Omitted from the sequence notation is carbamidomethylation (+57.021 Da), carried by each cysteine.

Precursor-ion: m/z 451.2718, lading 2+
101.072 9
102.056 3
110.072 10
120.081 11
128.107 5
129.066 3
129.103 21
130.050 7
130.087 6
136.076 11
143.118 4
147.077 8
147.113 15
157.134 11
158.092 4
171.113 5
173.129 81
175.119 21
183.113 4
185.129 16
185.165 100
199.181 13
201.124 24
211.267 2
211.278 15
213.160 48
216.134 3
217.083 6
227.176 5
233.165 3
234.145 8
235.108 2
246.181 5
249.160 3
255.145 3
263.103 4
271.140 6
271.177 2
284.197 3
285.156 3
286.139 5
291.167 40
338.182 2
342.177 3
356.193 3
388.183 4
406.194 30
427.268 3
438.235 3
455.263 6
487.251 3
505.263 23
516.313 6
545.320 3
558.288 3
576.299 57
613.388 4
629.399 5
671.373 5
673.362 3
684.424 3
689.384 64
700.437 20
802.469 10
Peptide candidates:
1. VLIAVDGSK - very high, 99%
Mods: none; Chemical formula: C40H72N10O13; Calculated monoisotopic mass: 900.5280 Da; Mass error: +1.1 ppm; Share of listed intensity explained: 61%; Backbone bonds with an ion: 8 of 8; Precursor neutral mass: 900.529 Da; Order not fixed by the main ion series: none
Annotated peaks: y(1)-H2O 129.103, y(1)-NH3 130.087, internal AV-CO 143.118, y(1) 147.113, internal IA-CO 157.134, internal AV 171.113, internal IA 185.129, a(2) 185.165, internal LI-CO 199.181, b(2) 213.160, y(2)-H2O 216.134, internal LI 227.176, y(2) 234.145, internal IAV 284.197, internal AVD 286.139, y(3) 291.167, y(4)-H2O 388.183, y(4) 406.194, y(5)-H2O 487.251, y(5) 505.263, y(6)-H2O 558.288, y(6) 576.299, y(7)-H2O 671.373, y(7) 689.384, y(8) 802.469

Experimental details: Species sampled: Macrostomum lignano. Sample details: strain: DV1; material: tail tissue; extract: deglycosylated. The proteins underwent trypsin digestion. Instrument = Q Exactive; fragmentation = HCD.